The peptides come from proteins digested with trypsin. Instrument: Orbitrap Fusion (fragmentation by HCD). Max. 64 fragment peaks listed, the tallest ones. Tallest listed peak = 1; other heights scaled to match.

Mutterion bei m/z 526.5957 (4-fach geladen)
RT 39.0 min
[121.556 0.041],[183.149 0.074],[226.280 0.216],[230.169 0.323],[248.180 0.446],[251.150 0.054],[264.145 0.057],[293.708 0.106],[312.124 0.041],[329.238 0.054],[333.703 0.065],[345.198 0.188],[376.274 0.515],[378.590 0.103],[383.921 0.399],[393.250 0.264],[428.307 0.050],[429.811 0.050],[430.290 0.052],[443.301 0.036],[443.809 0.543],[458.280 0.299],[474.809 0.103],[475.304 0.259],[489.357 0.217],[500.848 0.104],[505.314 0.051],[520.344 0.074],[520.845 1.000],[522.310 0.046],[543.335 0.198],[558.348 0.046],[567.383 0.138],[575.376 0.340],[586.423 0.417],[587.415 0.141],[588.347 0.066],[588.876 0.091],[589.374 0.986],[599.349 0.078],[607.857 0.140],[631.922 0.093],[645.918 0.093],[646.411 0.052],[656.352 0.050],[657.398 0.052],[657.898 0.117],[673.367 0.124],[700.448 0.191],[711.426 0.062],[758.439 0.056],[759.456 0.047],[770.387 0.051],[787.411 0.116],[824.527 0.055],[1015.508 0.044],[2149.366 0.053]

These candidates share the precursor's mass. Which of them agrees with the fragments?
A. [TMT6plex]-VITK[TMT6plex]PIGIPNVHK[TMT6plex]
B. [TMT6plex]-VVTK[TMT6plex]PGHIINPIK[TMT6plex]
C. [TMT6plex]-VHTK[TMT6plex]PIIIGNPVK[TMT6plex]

Option B, [TMT6plex]-VVTK[TMT6plex]PGHIINPIK[TMT6plex]. Matching the b and y ions to the spectrum gives 2 for A, 11 for B and 2 for C.

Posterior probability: 99%
Assigned peaks:
520.845 → b6++
589.374 → b7++
443.809 → b4++
376.274 → y1
230.169 → intact tag
393.250 → b7+++
489.357 → y2
700.448 → y4
293.708 → y3++
645.918 → b8++
329.238 → b1
251.150 → internal-HI
428.307 → b2